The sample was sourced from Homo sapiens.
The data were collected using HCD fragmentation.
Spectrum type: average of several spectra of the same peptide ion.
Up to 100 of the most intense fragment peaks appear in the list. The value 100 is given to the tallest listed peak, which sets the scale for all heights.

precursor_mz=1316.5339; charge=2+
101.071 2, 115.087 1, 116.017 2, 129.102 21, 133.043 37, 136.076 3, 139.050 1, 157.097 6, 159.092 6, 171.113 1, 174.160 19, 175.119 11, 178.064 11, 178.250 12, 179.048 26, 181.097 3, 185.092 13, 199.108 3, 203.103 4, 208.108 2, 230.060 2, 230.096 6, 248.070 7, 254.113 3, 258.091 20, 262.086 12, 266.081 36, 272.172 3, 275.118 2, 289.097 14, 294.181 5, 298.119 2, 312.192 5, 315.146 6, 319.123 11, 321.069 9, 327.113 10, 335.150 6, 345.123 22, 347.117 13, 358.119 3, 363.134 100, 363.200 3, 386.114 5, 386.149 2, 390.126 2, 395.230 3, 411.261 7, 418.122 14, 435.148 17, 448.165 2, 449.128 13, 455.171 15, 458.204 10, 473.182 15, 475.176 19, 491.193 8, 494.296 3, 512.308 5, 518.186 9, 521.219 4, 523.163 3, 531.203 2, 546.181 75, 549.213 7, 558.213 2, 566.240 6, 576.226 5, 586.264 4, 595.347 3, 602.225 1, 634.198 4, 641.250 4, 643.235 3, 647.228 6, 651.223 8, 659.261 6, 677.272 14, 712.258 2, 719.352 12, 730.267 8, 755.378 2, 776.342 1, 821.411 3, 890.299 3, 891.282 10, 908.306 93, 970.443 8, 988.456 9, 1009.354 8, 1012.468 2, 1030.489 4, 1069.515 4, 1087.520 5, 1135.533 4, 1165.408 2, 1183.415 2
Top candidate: TTC[Carbamidomethyl]WQPTIVTTC[Carbamidomethyl]SSTPC[Carbamidomethyl]C[Carbamidomethyl]QPSC[Carbamidomethyl]
Assignment confidence: 0.99
Other candidates: -
Molecular formula: C105H166N30O39S5; Share of listed intensity explained: 75%; Protein match: Keratin-associated protein 9-6 (KRTAP9-6, A8MVA2); Protein positions: 21-42; Organism: Homo sapiens
Assignments: b3 (363.13) | y7 (908.31) | internal-PC[Carbamidomethyl]C[Carbamidomethyl]Q (546.18) | imm(C(cam)) (133.04) | y2 (266.08) | y1 (179.05) | b3-H2O (345.12) | internal-PC[Carbamidomethyl] (258.09) | internal-C[Carbamidomethyl]WQ (475.18) | y4-H2O (473.18) | internal-PC[Carbamidomethyl]C[Carbamidomethyl] (418.12) | b5 (677.27) | internal-C[Carbamidomethyl]Q (289.10) | b2-H2O (185.09) | internal-C[Carbamidomethyl]W (347.12) | internal-C[Carbamidomethyl]C[Carbamidomethyl]Q (449.13) | internal-TC[Carbamidomethyl] (262.09) | internal-C[Carbamidomethyl]W-CO (319.12) | y7-NH3 (891.28) | internal-C[Carbamidomethyl]C[Carbamidomethyl] (321.07) | b8 (988.46) | y8 (1009.35) | b8-H2O (970.44) | y4 (491.19) | internal-PC[Carbamidomethyl]C[Carbamidomethyl]QPS (730.27) | y5 (651.22) | b4 (549.21) | internal-PTIV (411.26) | y2-H2O (248.07) | internal-WQ (315.15) | internal-PC[Carbamidomethyl]-CO (230.10) | b5-H2O (659.26) | imm(W) (159.09) | internal-PTI (312.19) | internal-TC[Carbamidomethyl]WQ (576.23) | internal-PTI-H2O (294.18) | b9 (1087.52) | internal-PTIVT (512.31) | b2 (203.10) | a4 (521.22) | y5-NH3 (634.20) | b9-H2O (1069.52) | y7-H2O (890.30) | internal-PC[Carbamidomethyl]C[Carbamidomethyl]QP (643.24) | internal-PT-H2O (181.10) | internal-PT (199.11) | y10 (1183.42) | imm(Q) (101.07) | y10-H2O (1165.41) | b4-H2O (531.20) | internal-TC[Carbamidomethyl]W (448.17) | internal-C[Carbamidomethyl]QP (386.15) | internal-PT-CO (171.11)